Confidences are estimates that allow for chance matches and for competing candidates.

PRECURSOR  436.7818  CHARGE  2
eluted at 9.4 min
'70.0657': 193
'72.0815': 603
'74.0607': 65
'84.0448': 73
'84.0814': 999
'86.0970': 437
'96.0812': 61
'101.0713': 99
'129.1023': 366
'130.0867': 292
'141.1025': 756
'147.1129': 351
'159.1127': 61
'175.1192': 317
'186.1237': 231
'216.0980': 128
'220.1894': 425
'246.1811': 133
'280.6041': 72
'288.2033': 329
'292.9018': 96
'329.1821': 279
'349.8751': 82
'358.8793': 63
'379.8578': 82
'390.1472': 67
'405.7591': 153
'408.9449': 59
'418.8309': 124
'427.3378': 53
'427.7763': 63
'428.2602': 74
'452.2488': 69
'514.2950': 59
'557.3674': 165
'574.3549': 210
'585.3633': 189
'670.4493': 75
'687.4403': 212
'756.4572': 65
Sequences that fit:
  [Carbamidomethyl]-KLSQLVK	tentative, 60%
  K[Carbamidomethyl]LSQLVK	doubtful, 30%
Observed mass: 871.549 Da
Fragment assignments (first sequence): imm. V = 72.08, imm. Q-NH3 = 84.04, imm. K-NH3 = 84.08, imm. L/I = 86.10, imm. Q = 101.07, y1-H2O = 129.10, y1-NH3 = 130.09, y1 = 147.11, b1 = 186.12, y2 = 246.18, LSQ internal = 329.18, precursor-H2O²⁺ = 427.78, b4 = 514.30, y5 = 574.35, y6 = 687.44

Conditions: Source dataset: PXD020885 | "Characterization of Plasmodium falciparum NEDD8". The sample was sourced from Saccharomyces cerevisiae. Experimental condition: strain: BY4741; material: anti-HA immunoprecipitate of cell lysate; genotype: rub1 deletion expressing HA-tagged P. falciparum NEDD8; treatment: anti-HA immunoprecipitation; medium: YPD; extract: in-gel tryptic digest. Protein cleavage by trypsin. Acquired on Q Exactive HF with HCD.